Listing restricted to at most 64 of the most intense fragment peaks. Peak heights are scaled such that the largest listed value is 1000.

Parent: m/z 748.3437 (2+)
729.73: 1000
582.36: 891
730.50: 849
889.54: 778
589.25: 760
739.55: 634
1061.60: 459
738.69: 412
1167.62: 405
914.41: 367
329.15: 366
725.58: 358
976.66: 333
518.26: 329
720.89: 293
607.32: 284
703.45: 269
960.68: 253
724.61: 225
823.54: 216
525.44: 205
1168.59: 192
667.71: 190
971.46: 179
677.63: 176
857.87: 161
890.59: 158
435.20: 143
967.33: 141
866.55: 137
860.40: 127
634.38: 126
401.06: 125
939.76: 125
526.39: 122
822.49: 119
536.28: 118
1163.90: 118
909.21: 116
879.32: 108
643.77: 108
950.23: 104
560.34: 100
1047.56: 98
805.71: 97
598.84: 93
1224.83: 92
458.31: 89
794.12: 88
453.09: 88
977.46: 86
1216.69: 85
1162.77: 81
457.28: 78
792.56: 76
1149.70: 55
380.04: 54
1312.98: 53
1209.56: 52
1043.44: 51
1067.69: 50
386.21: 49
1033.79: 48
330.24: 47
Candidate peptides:
1) (fo)-YGWTAFC(cam)GPVGPR | high
Mods: formylation on the N-terminus and carbamidomethylation on C7
Chemical formula: C69H94N18O18S
Mass error: +1.0 ppm
Backbone bonds with an ion: 6 of 12
Neutral mass: 1494.673 Da
Labelled peaks:
329.15	y3
435.20	b3
518.26	b4-H2O
525.44	y5
536.28	b4
582.36	y6
589.25	b5-H2O
607.32	b5
739.55	precursor-H2O++
889.54	y8
890.59	y8 isotope
914.41	b7
960.68	y9
971.46	b8
1061.60	y10
1149.70	b10-H2O
1167.62	b10
1168.59	b10 isotope

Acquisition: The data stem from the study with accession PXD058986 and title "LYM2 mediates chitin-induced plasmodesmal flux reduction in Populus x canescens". Derived from Populus tremula x Populus alba. Sample conditions: strain: INRA 717-1B4; material: leaf; extract: chitin bead affinity pull-down, SDS-PAGE gel slice in-gel tryptic digest. Peptides were produced with trypsin as the protease. Mass spectrometer: LTQ Orbitrap Velos. Fragment m/z values are accurate only to about 0.5.